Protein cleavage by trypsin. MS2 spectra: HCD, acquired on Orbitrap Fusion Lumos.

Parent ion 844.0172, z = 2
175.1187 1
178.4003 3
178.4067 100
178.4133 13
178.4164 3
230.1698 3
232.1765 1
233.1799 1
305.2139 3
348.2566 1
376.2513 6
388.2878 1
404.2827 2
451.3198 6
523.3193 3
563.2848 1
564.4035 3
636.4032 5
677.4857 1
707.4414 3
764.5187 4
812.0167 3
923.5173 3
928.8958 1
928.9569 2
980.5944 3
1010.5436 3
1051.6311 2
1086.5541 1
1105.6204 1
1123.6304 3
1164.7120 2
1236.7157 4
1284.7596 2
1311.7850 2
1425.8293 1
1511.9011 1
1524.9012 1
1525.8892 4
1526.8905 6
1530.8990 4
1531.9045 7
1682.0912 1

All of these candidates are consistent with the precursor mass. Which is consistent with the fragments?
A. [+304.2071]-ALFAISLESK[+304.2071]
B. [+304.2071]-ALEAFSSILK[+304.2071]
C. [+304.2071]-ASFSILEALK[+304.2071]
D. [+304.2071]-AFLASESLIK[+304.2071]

Which one? D, [+304.2071]-AFLASESLIK[+304.2071].

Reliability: 99%
Explained peaks:
* 451.3198 = y1
* 564.4035 = y2
* 677.4857 = y3
* 764.5187 = y4
* 980.5944 = y6
* 1051.6311 = y7
* 1164.7120 = y8
* 1311.7850 = y9
* 376.2513 = b1
* 523.3193 = b2
* 636.4032 = b3
* 707.4414 = b4
* 923.5173 = b6
* 1010.5436 = b7
* 1123.6304 = b8
* 1236.7157 = b9
* 1105.6204 = b8-H2O
* 348.2566 = a1
* 305.2139 = intact tag